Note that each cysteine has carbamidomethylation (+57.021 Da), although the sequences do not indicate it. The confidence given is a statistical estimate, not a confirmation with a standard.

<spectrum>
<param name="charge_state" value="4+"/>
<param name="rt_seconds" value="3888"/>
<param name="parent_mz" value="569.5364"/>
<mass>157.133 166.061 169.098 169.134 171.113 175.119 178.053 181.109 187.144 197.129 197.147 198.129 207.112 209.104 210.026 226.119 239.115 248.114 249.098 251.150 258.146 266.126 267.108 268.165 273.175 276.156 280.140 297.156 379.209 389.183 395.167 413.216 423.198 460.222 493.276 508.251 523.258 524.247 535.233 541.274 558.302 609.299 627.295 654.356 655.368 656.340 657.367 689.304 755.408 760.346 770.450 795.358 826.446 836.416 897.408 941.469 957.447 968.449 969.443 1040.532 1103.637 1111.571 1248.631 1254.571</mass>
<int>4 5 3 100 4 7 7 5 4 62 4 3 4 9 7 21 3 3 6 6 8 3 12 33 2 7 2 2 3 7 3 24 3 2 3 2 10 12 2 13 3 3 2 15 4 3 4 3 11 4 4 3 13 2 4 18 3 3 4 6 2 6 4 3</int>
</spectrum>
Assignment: PVAPQYYHAHAVDATIQHEK [0.99]
Modified residues: none | Monoisotopic mass: 2274.1182 Da | Share of listed intensity explained: 84% | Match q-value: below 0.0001 | Protein: 40S ribosomal protein S11, putative (LtaPh_2117521, A0A640KFD1) | Protein positions: 2-21 | Taxon: Leishmania tarentolae
Interpreted peaks: internal AP = 169.098, a2 = 169.134, internal VA = 171.113, internal HA-CO = 181.109, b2 = 197.129, b2 isotope = 198.129, y3++ = 207.112, internal HA = 209.104, internal PQ = 226.119, internal HE-CO = 239.115, internal HE-H2O = 249.098, y2-H2O = 258.146, internal QH = 266.126, internal HE = 267.108, b3 = 268.165, y2 = 276.156, internal AHA = 280.140, internal APQ = 297.156, internal IQH = 379.209, internal PQY = 389.183, internal QHE = 395.167, y3 = 413.216, internal HAVD = 423.198, internal APQY = 460.222, b5 = 493.276, internal IQHE = 508.251, y4-H2O = 523.258, y4-NH3 = 524.247, internal YYHA = 535.233, y4 = 541.274, b11-H2O++ = 609.299, y5 = 654.356, b6 = 656.340, internal PQYYH = 689.304, y6 = 755.408, internal PQYYHA = 760.346, y7 = 826.446, y8 = 941.469, y9 = 1040.532, y10 = 1111.571, y11 = 1248.631

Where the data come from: Species in the dataset: Leishmania tarentolae and Trypanosoma cruzi cruzi. The protein sample was treated with trypsin for digestion. Fragmentation: HCD; instrument: Q Exactive.